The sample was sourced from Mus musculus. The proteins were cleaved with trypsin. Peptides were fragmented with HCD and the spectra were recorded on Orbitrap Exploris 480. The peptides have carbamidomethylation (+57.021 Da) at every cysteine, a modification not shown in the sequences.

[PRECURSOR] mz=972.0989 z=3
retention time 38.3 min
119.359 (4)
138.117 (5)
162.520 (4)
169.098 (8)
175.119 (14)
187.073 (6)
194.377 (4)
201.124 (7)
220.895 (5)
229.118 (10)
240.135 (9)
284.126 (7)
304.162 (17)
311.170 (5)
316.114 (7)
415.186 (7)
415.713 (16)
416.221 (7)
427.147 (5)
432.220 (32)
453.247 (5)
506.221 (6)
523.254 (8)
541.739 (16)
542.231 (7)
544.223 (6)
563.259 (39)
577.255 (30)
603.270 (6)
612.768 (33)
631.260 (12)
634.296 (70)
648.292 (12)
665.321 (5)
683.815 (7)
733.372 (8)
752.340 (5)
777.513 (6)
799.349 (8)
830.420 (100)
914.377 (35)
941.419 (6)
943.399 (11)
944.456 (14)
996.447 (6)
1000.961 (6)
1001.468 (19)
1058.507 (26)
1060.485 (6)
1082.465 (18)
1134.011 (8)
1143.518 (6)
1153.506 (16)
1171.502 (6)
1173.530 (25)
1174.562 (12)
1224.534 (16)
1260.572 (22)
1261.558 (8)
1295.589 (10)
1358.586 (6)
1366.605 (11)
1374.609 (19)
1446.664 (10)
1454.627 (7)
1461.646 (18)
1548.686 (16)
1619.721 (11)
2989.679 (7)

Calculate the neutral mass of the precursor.
M = (m/z − 1.00728) × 3 = 2913.275 Da.

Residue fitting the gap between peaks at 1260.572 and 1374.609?
A difference of 114.037 is observed; it matches asparagine (N), residue mass 114.043.

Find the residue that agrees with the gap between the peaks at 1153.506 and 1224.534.
For a gap of 71.028, the match is alanine (A), with residue mass 71.037.

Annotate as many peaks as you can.
y1 +R (175.119); y2 +E (304.162); y3 +Q (432.220); y4 +M (563.259); y5 +A (634.296); y6 +V (733.372); y7 +P (830.420); y7^2 (415.713); y8 +N (944.456); y9 +G (1001.468); y10 +G (1058.507); y11 +D (1173.530); y12 +S (1260.572); y13 +N (1374.609); y14 +S (1461.646); y15 +S (1548.686); y16 +A (1619.721); y21^2 (1000.961); b2 +VE (229.118); b4 +GE (415.186); b5 +E (544.223); b6 +S (631.260); b8 +PA (799.349); b9 +D (914.377); b11 +PA (1082.465); b12 +A (1153.506); b13 +A (1224.534); b14 +A (1295.589); b15 +A (1366.605); y24-NH3^2 (1134.011); a2 (201.124); int. PA (169.098); int. EG (187.073); int. PAA (240.135); int. PAD (284.126); int. NPV (311.170); int. EGE (316.114); int. PAAAAA (453.247); int. PADPAA (523.254)

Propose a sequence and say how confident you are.
VEGEESPADPAAAAASSNSDGGNPVAMQER
Confidence: 0.99

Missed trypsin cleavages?
Missed sites: 0.

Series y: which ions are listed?
y1, y2, y3, y4, y5, y6, y7, y8, y9, y10, y11, y12, y13, y14, y15, y16 and y21.

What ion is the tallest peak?
At m/z 830.420: y7, corresponding to the last 7 residues (PVAMQER), charge 1+.

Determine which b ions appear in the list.
b2, b4, b5, b6, b8, b9, b11, b12, b13, b14 and b15.